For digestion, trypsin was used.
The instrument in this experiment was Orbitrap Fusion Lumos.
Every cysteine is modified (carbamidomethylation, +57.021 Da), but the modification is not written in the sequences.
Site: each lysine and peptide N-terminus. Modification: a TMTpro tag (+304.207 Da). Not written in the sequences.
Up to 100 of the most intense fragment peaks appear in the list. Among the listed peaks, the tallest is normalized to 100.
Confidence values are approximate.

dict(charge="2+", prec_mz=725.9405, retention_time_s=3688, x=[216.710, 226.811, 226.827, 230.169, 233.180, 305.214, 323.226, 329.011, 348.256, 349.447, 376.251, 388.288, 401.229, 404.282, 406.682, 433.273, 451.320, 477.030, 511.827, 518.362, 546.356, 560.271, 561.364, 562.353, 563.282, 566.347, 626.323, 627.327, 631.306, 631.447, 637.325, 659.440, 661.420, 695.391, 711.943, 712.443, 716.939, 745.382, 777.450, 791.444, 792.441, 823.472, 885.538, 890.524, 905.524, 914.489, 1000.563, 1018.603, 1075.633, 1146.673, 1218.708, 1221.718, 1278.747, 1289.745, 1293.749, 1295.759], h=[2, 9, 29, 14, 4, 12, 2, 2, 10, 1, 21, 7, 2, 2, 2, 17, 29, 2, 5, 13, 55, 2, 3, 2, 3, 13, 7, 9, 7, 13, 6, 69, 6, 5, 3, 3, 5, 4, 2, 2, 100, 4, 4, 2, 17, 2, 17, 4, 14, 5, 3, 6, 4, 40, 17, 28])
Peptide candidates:
1. AGLLPEDK: 0.99
Bond coverage: 7 of 7
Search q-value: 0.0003
Order not fixed by the main ion series: none
Assignments: 305.214 is tag ion | 348.256 is a1 | 376.251 is b1 | 433.273 is b2 | 451.320 is y1 | 518.362 is a3 | 546.356 is b3 | 566.347 is y2 | 631.447 is a4 | 659.440 is b4 | 695.391 is y3 | 716.939 is prec-H2O++ | 792.441 is y4 | 885.538 is b6 | 905.524 is y5 | 1000.563 is b7 | 1018.603 is y6 | 1075.633 is y7